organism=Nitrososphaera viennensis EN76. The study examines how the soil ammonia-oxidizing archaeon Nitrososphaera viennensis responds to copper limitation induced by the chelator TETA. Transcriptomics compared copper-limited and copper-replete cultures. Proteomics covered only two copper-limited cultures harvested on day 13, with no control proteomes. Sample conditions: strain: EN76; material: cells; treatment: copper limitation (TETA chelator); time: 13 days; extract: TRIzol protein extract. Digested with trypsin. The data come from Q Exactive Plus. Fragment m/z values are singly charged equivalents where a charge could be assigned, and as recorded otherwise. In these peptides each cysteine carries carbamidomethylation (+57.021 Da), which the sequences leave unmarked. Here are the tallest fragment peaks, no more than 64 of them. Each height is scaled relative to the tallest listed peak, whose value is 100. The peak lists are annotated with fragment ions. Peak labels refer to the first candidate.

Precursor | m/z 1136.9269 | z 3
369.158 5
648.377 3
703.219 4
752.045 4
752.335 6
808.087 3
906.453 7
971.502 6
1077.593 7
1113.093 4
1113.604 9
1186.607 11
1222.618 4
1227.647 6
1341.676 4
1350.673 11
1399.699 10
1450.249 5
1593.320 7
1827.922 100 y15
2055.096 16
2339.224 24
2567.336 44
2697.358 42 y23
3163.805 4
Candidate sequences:
1. LLGPMTVMNNNGILLPPIAEEDEVQFLRER (low, 60%)
Neutral mass: 3407.759 Da